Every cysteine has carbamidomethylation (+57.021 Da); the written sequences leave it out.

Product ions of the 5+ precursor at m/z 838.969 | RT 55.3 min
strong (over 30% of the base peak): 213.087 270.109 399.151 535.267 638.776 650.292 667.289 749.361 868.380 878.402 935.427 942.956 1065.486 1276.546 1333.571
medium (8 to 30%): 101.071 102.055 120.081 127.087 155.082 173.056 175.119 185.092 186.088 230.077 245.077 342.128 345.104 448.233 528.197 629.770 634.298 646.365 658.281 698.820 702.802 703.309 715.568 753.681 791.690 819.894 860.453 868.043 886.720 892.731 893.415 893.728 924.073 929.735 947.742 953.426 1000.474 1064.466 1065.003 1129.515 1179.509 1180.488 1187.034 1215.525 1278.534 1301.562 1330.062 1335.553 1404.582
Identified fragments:
101.071 → imm Q
102.055 → imm E
120.081 → imm F
127.087 → int GP-CO
155.082 → int GP
173.056 → int DG
175.119 → y1
185.092 → int PD-CO
186.088 → int GQ
213.087 → int PD
230.077 → int DGG
245.077 → int DE
270.109 → int GPD
342.128 → int PDE
345.104 → int DGGD
399.151 → int GPDE
448.233 → y3
535.267 → y4
629.770 → y11-H2O++
634.298 → b10++
638.776 → y11++
646.365 → b5
650.292 → y5
658.281 → y12-H2O++
667.289 → y12++
698.820 → b11++
702.802 → y13++
703.309 → y13++ M+1
749.361 → y6
791.690 → b19+++
819.894 → b13++
860.453 → b7
868.043 → b22+++
868.380 → b22+++ M+1
878.402 → y7
893.415 → b14++
929.735 → b24+++
935.427 → y8
942.956 → b15++
953.426 → b25+++
1000.474 → b16++
1064.466 → y9
1065.003 → b17++
1129.515 → b18++
1179.509 → y10
1187.034 → b19++
1215.525 → b20++
1276.546 → y11
1301.562 → b22++
1330.062 → b23++
1333.571 → y12
1404.582 → y13
Possible sequences:
- FRKVDVDEYDENKFVDEEDGGDGQAGPDEGEVDSCLR, probability 99%
Modified residues: only the fixed ones
Molecular formula: C174H260N48O71S
Calculated mass: 4189.7931 Da
Backbone bonds with an ion: 26 of 36
From protein: Actin-related protein 2/3 complex subunit 5 (ARPC5, O15511)
Position in protein: 11-47
Protein's organism: Homo sapiens
Measured neutral mass: 4189.809 Da
Order not fixed by the main ion series: F1-D5, V6-D7, E8-D10, N12-K13, G21-D22, C35-L36

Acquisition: Biological source: Homo sapiens. Recorded for this sample: extract: whole proteome; method: triplex SILAC (light/medium/heavy), basic reversed-phase fractionation, Q Exactive; silac mix: light DMSO, medium lenalidomide 1 uM, heavy lenalidomide 10 uM; fraction: 07. The enzyme used for digestion was trypsin. The data were collected using HCD fragmentation.